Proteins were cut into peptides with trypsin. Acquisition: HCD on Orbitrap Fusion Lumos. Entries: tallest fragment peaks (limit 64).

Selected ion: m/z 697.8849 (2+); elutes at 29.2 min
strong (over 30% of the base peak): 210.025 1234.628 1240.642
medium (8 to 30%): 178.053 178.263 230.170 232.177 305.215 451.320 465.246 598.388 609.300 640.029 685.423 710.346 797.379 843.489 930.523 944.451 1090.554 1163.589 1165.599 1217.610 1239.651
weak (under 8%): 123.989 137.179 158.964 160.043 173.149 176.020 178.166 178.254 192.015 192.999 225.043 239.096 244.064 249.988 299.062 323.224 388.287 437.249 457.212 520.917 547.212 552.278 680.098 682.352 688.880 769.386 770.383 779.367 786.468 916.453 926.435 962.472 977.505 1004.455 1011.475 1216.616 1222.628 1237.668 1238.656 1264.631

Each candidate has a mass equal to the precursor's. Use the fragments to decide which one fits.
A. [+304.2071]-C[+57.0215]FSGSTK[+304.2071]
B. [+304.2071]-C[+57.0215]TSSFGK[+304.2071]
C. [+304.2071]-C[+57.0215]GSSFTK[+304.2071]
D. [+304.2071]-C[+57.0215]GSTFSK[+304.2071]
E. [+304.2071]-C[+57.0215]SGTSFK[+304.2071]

The answer is E. Series b and y, matched ions: 4 for A, 4 for B, 7 for C, 9 for D and 12 for E.

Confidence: 99%
Explained peaks:
- whole tag, 305.215
- a(1), 437.249
- y(1), 451.320
- b(1), 465.246
- b(2), 552.278
- y(2), 598.388
- b(3), 609.300
- a(4), 682.352
- y(3), 685.423
- precursor-H2O^2+, 688.880
- b(4), 710.346
- a(5), 769.386
- b(5)-H2O, 779.367
- y(4), 786.468
- b(5), 797.379
- y(5), 843.489
- a(6), 916.453
- b(6)-H2O, 926.435
- y(6), 930.523
- b(6), 944.451